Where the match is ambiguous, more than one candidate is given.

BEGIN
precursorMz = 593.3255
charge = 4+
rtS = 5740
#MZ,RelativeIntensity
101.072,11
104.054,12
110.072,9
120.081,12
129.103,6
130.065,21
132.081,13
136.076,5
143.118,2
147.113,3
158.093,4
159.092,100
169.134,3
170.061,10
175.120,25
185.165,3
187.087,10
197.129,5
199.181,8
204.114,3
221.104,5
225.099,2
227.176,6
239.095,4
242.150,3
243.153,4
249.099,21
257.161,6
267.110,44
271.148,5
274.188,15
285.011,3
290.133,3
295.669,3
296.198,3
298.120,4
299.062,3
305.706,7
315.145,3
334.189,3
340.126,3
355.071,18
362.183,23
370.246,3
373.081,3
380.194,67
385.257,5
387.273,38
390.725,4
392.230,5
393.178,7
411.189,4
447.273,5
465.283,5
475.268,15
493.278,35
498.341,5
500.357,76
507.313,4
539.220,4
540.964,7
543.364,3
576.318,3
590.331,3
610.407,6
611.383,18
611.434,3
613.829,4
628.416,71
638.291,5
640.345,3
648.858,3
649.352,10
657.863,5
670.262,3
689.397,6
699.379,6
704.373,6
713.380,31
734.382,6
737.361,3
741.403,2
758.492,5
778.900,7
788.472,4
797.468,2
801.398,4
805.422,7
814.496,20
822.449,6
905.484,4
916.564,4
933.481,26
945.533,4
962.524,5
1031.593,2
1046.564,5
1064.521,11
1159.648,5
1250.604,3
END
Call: EHIIPVVVSHN[Deamidated]AQMWQLLVR, probability 90%; or EHIIPVVVSHNAQ[Deamidated]MWQLLVR, probability 10%
Calculated mass: 2369.2678 Da
Precursor error: +2.1 ppm
Source protein: Cadherin-16 (CDH16, O75309)
Protein positions: 739-758
Precursor neutral mass: 2369.273 Da
Residues the ladder does not order: E1-H2, V8-N11
Marked peaks, taking the likeliest candidate:
Q immonium	101.07
M immonium	104.05
H immonium	110.07
y1-NH3	158.09
W immonium	159.09
internal-PV-CO	169.13
y1	175.12
internal-PV	197.13
internal-II-CO	199.18
internal-SH	225.10
internal-II	227.18
internal-QL	242.15
b2-H2O	249.10
y2-NH3	257.16
b2	267.11
y2	274.19
b5²⁺	295.67
internal-PVV	296.20
internal-WQ	315.15
internal-SHN[Deamidated]	340.13
b3-H2O	362.18
y3-NH3	370.25
b3	380.19
y3	387.27
a4	465.28
b4-H2O	475.27
b4	493.28
y4	500.36
b5	590.33
y5-NH3	611.38
b11²⁺	613.83
y5	628.42
b12-H2O²⁺	640.35
b12²⁺	649.35
b6	689.40
b13-H2O²⁺	704.37
b13²⁺	713.38
b14²⁺	778.90
b7	788.47
y6-NH3	797.47
y6	814.50
y7	945.53

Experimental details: organism=Homo sapiens. Sample details: material: kidney tissue; method: LC-MS/MS, Q Exactive HF. Proteolysis: trypsin. Fragmented by HCD.